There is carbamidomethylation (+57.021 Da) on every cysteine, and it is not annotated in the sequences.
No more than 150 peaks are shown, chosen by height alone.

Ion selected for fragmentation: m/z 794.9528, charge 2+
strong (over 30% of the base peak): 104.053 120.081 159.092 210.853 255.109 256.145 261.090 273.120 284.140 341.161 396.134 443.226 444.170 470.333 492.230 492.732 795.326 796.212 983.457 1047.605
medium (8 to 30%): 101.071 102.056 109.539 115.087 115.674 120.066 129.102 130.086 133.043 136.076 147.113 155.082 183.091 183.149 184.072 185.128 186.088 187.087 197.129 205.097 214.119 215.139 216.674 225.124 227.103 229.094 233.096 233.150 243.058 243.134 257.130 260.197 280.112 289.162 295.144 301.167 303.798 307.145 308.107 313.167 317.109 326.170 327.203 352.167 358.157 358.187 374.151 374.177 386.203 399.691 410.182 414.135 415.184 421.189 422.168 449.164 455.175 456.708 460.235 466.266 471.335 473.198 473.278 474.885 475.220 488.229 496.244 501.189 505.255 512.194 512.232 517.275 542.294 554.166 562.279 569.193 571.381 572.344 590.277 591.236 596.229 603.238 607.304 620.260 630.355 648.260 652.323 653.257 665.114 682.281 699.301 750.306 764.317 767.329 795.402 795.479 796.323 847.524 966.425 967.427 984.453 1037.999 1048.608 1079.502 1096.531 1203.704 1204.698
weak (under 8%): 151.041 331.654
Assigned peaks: 102.06 imm. E | 129.10 y1-H2O | 130.09 y1-NH3 | 136.08 imm. Y | 147.11 y1 | 184.07 b2-H2O | 255.11 b3-H2O | 260.20 y2 | 273.12 b3 | 386.20 b4 | 443.23 b5 | 470.33 y4 | 471.34 y4 iso1 | 542.29 b6 | 571.38 y5 | 847.52 y7 | 1047.61 y9 | 1048.61 y9 iso1 | 1203.70 y11
Leading candidate: [+43.0058]-GTALGVAEYLTPILK (highly likely, 90%)
Modified residues: carbamylation on the N-terminus; Calculated monoisotopic mass: 1587.8872 Da; Mass error: +2.4 ppm; Explained intensity: 18%; Bond coverage: 9 of 14; Protein: Ubiquitin-like-conjugating enzyme ATG3 (LOC116295501, A0A6P8I2R6); Observed mass: 1587.891 Da

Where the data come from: The sample is from Actinia fragacea. Recorded for this sample: extract: SDT buffer protein extract, trypsin digest. Protein digestion was performed with trypsin. The peptide ions were fragmented by HCD; the mass spectrometer was Q Exactive HF.